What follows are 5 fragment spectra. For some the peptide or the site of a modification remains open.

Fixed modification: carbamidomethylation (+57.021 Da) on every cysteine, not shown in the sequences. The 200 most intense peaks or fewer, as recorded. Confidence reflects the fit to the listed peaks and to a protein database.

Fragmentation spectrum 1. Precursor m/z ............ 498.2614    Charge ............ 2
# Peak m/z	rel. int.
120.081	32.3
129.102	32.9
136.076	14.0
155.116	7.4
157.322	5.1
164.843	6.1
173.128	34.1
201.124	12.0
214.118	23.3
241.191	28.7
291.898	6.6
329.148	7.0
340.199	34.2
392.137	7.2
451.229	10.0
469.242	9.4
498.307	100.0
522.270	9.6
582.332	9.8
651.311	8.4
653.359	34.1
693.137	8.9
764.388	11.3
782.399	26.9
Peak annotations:
ion	m/z
y3 +HAL	340.199
y4 +E	469.242
y5 +L	582.332
y6 +A	653.359
y7 +E	782.399
b3 +GGV	214.118
y4-H2O	451.229
y7-H2O	764.388
Best match: GGVEALEHAL
How sure: almost certain
Lower-ranked matches: none

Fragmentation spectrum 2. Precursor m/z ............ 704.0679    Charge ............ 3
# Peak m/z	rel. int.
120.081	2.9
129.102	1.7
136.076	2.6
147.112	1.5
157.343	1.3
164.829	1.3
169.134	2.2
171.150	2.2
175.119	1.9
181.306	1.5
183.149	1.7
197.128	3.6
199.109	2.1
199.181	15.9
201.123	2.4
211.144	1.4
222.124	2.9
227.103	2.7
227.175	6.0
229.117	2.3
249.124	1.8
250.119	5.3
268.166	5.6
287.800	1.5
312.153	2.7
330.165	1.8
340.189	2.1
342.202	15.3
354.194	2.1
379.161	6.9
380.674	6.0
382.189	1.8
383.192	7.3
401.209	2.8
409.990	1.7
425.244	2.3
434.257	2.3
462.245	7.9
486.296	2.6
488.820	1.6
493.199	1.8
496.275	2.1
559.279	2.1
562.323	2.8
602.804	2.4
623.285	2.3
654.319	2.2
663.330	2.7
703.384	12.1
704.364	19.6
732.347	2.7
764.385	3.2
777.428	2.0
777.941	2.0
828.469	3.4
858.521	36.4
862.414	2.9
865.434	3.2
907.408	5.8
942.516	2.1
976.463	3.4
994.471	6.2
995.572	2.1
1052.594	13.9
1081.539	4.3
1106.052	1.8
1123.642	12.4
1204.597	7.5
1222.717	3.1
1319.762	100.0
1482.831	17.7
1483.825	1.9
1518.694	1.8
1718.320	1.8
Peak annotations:
ion	m/z
y1 +R	175.119
y7	858.521
y8 +H	995.572
y9 +G	1052.594
y10 +A	1123.642
y10^2+	562.323
y11 +V	1222.717
y12 +P	1319.762
y13 +Y	1482.831
y14^2+ +A	777.428
b2 +IL	227.175
b3 +D	342.202
a2	199.181
int PV-CO	169.134
int PV	197.128
int LD-CO	201.123
int LD	229.117
int PVA	268.166
int DLT-H2O	312.153
int DLT	330.165
int PVAGH	462.245
imm F	120.081
imm Y	136.076
y13 iso1	1483.825
Best match: ILDLTAYPVAGHPQLFVVR selected as M+1
How sure: almost certain
Lower-ranked matches: none

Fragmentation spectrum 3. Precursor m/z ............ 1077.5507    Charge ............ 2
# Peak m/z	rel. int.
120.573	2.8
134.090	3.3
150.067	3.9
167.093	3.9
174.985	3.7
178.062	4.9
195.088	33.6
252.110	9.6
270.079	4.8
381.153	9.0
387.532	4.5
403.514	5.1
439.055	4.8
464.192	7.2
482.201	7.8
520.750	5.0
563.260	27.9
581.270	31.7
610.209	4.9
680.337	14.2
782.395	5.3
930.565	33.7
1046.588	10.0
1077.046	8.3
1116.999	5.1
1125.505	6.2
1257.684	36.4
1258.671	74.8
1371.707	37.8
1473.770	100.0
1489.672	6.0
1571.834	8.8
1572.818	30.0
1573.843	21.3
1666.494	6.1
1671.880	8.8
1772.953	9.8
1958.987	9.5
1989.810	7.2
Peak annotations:
ion	m/z
y8	930.565
y11 +PDD	1257.684
y12 +N	1371.707
y14 +VT	1571.834
b2 +GH	195.088
b3 +G	252.110
b4 +E	381.153
b5 +T	482.201
b6 +V	581.270
b7 +V	680.337
b5-H2O	464.192
b6-H2O	563.260
a2	167.093
Best match: GHGETVVTNPDDLSIETLVR selected as M+2
How sure: more likely than not
Lower-ranked matches: GHGETVVTN[Deamidated]PDDLSIETLVR selected as M+1 [less likely]
Either deamidation, or the instrument picked a heavier isotope.

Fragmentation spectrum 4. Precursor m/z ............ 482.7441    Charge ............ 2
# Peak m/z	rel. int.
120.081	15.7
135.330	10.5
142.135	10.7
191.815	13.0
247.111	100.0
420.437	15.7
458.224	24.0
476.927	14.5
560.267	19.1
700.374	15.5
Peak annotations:
ion	m/z
y2 +PM	247.111
b4	458.224
b6-H2O	700.374
imm F	120.081
Best match: NTLELFPM
How sure: more likely than not
Lower-ranked matches: none

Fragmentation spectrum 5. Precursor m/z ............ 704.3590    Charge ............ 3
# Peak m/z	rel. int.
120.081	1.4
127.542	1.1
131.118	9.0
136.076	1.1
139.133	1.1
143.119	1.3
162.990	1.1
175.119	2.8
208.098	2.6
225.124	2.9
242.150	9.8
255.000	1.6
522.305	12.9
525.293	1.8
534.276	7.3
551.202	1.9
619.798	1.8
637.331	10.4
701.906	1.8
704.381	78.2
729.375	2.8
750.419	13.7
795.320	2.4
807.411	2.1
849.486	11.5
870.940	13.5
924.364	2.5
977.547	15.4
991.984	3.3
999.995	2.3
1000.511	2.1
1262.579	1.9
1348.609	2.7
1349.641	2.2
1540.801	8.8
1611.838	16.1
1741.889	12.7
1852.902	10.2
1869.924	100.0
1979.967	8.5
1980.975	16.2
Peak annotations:
ion	m/z
y1 +R	175.119
y4 +LYA	522.305
y5 +D	637.331
y6 +L	750.419
y7 +V	849.486
y8 +Q	977.547
y13	1540.801
y14 +A	1611.838
y15^2+ +E	870.940
y16 +E	1869.924
b2 +LQ	242.150
b11	1262.579
y16-NH3	1852.902
y17-H2O	1979.967
b2-NH3	225.124
imm Y	136.076
y17-H2O iso1	1980.975
Best match: LQEEAAEEVLQVLDLYAR plus a sodium ion in place of a proton (+21.982 Da), site not determined
How sure: highly likely
Lower-ranked matches: none

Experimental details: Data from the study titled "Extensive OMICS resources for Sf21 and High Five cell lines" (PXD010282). The study's record names Spodoptera frugiperda and Trichoplusia ni. The protease used was trypsin. Fragments with a clear isotope pattern were recalculated as singly charged ions.